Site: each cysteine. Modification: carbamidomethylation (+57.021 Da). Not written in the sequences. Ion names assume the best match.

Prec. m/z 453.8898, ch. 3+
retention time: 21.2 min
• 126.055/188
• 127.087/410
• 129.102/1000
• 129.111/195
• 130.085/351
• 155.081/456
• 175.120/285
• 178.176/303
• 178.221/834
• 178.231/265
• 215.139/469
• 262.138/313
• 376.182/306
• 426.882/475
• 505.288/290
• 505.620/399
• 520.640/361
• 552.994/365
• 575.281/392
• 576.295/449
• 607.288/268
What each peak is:
262.138  y2 +DK
376.182  y3 +N
576.295  y5 +SI
607.288  b10++
129.102  y1-H2O
130.085  y1-NH3
Peptide: KEIEM(ox)HSINDK
ID confidence: fairly confident
Calculated mass: 1358.6500 Da | Mass error: -1.8 ppm | Backbone bonds with an ion: 4 of 10 | Source protein: 3-ketodihydrosphingosine reductase (KDSR, Q06136) | Protein's organism: Homo sapiens | Neutral mass: 1358.648 Da | Order not shown by the fragments: K1-H6, S7-I8

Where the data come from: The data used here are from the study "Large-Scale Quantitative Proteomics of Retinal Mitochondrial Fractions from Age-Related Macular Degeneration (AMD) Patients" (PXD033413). The sample originates from Homo sapiens. Experimental condition: material: retinal pigment epithelium, organelle-enriched fraction; clinical group: early AMD (Minnesota Grading System stage 2). Enzyme used for proteolysis: trypsin. Source instrument: Orbitrap Fusion Lumos.